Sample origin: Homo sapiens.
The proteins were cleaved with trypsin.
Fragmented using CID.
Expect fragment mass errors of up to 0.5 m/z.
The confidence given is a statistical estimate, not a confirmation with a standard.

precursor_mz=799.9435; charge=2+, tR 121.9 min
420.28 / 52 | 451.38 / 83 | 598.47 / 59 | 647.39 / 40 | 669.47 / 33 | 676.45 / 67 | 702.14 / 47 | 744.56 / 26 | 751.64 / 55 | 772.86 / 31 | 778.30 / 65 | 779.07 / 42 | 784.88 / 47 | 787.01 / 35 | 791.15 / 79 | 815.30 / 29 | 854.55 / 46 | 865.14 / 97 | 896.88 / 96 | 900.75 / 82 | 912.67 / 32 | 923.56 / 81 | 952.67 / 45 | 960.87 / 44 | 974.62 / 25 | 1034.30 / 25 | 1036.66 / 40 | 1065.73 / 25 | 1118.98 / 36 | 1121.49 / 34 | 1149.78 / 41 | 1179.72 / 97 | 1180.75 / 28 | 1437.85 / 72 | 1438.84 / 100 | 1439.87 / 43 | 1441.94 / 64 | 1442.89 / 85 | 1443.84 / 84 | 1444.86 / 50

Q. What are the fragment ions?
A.
y6: 676.45
y8 +FE: 952.67
y9 +L: 1065.73
y10 +N: 1179.72
b1 +(+304.21)-D: 420.28
b3 +NL: 647.39
b5 +FE: 923.56
b6 +I: 1036.66
b7 +I: 1149.78
prec-18^2+: 791.15
y10 isotope: 1180.75

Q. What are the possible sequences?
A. (+304.21)-DNLFEIITSSR [confident, 99%]

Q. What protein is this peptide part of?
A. Pleckstrin homology domain-containing family A member 2 (PLEKHA2, Q9HB19), residues 264 to 274.

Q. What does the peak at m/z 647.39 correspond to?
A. The ion b3 accounts for m/z 647.39: the first 3 residues (DNL), charge 1+.

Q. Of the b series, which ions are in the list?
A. b1, b3, b5, b6 and b7.

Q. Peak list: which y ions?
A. y6, y8, y9 and y10.